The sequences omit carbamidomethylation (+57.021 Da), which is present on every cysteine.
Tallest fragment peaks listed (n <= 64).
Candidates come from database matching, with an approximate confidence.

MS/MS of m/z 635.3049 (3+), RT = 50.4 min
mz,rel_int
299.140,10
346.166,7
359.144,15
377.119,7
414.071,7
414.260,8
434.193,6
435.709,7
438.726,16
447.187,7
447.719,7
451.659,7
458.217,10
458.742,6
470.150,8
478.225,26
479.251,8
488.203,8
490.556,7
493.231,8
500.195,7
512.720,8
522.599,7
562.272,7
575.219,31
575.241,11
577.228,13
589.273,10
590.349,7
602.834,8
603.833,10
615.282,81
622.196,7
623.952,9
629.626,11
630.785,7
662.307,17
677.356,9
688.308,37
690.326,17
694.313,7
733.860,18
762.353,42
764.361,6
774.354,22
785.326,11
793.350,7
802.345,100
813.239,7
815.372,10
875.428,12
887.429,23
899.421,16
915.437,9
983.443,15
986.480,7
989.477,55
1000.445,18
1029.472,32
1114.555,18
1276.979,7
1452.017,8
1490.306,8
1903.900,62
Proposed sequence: RECELNINIFHTSDR
Estimated confidence: firm
Formula: C79H126N26O27S
Calculated mass: 1902.9006 Da
Precursor mass error: -4.1 ppm
Observed mass: 1902.893 Da
Ion assignments: 802.345 is b6, 615.282 is y5, 1903.900 is prec, 989.477 is y8, 762.353 is y6, 688.308 is b5, 1029.472 is b8, 575.219 is b4, 478.225 is y4, 774.354 is a6, 875.428 is y7, 629.626 is prec-NH3+++, 785.326 is b6-NH3, 299.140 is y5-H2O++, 458.217 is b7++, 915.437 is b7, 764.361 is b12++

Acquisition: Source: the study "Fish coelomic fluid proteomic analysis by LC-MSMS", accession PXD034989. The digestion used trypsin. MS instrument: timsTOF Pro.